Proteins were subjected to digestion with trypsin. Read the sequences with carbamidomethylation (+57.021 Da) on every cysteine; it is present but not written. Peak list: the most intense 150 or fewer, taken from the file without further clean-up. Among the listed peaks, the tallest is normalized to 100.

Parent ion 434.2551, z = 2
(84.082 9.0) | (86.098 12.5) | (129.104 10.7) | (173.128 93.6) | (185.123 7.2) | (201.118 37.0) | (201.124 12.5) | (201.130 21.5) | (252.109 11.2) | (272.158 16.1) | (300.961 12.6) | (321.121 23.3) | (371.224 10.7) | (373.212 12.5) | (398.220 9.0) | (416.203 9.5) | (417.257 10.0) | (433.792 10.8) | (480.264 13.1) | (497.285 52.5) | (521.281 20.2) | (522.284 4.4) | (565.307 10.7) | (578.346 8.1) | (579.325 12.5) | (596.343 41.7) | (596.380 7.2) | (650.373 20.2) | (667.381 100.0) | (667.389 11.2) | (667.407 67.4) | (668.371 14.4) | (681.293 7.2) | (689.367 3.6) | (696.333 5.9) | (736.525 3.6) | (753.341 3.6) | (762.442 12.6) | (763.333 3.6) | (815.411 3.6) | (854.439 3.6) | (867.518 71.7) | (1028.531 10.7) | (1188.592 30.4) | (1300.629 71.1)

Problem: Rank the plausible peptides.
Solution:
- SLAVVNHK, strong

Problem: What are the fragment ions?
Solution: 84.08 (imm. K-NH3); 86.10 (imm. L/I); 129.10 (y1-H2O); 173.13 (a2); 201.12 (b2); 272.16 (b3); 371.22 (b4); 398.22 (y3); 480.26 (y4-NH3); 497.29 (y4); 579.33 (y5-NH3); 596.34 (y5); 650.37 (y6-NH3); 667.39 (y6)